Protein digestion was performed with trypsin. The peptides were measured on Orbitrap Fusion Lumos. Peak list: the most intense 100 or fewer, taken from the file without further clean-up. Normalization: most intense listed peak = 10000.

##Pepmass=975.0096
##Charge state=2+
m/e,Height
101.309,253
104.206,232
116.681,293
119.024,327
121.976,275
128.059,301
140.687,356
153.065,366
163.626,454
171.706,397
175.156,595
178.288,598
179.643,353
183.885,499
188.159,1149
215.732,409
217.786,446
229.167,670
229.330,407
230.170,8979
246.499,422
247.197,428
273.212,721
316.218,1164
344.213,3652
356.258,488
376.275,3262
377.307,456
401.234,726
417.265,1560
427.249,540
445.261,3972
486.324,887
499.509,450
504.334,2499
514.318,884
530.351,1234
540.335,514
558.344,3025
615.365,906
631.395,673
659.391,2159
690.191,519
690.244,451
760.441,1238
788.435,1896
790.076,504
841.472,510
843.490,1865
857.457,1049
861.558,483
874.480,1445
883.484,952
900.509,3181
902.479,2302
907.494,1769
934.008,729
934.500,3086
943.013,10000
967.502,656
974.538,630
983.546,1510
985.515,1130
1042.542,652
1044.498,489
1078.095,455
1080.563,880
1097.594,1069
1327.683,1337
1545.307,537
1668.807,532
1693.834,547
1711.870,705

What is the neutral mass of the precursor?
Multiplying (m/z − 1.00728) by 2 gives a neutral mass of 1948.005 Da.

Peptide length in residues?
13 residues long.

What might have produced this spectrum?
- [TMT6plex]-NTLTENM[Oxidation]GPNQQK[TMT6plex] [almost certain]

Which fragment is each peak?
tag ion = 230.170, a_1 = 316.218, b_1 = 344.213, y_1 = 376.275, a_2 = 417.265, b_2-H2O = 427.249, b_2 = 445.261, y_2-H2O = 486.324, y_2 = 504.334, a_3 = 530.351, b_3-H2O = 540.335, b_3 = 558.344, y_3-NH3 = 615.365, a_4 = 631.395, b_4 = 659.391, a_5 = 760.441, b_5 = 788.435, y_5 = 843.490, a_6 = 874.480, y_6-NH3 = 883.484, y_6 = 900.509, b_6 = 902.479, precursor-CH4SO++ = 943.013, y_7-CH4SO = 983.546, b_7-CH4SO = 985.515, b_8-CH4SO = 1042.542, y_8-CH4SO = 1097.594, y_10-CH4SO = 1327.683